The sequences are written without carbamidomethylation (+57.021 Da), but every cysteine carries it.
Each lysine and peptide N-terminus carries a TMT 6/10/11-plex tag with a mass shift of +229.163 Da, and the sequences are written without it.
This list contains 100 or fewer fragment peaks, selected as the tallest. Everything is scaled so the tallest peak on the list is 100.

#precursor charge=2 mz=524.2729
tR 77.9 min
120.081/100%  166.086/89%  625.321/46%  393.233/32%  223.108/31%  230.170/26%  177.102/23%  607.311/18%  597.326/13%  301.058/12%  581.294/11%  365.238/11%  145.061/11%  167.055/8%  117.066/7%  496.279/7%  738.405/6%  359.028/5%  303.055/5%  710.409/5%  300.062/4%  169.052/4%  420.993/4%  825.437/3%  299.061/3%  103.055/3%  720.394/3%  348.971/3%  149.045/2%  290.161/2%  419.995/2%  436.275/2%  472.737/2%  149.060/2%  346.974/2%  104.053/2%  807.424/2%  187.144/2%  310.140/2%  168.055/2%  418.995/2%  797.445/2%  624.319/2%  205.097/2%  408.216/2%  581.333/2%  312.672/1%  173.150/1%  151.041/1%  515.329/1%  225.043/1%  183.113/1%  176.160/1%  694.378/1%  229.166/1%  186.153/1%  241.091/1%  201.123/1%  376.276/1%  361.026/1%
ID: YMTISGF (prob. 95%)
Theoretical neutral mass: 1046.5310 Da; Error: +0.3 ppm; Explained intensity: 77%; Bond coverage: 5 of 6; Source protein: Annexin A5 (ANXA5, P08758); Termini: one end was not made by the enzyme; Order taken from the database: M2-T3
Peak labels:
- M immonium, 104.053
- SG-CO internal, 117.066
- F immonium, 120.081
- SG internal, 145.061
- y1, 166.086
- IS-H2O internal, 183.113
- IS internal, 201.123
- y2-H2O, 205.097
- y2, 223.108
- tag ion, 230.170
- y3, 310.140
- a1, 365.238
- b1, 393.233
- a2, 496.279
- a3, 597.326
- b3-H2O, 607.311
- b3, 625.321
- a4, 710.409
- b4-H2O, 720.394
- b4, 738.405
- a5, 797.445
- b5-H2O, 807.424
- b5, 825.437

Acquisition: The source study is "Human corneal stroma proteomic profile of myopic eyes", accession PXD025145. Sample source (organism): Homo sapiens. Sample details: run type: fraction series; material: corneal stroma tissue (surgical lenticule); clinical group: myopia; tmt channels: low myopia (3 pools) and high myopia (3 pools); fraction: fraction 11. The protein sample was treated with trypsin for digestion. Acquisition: HCD on Q Exactive.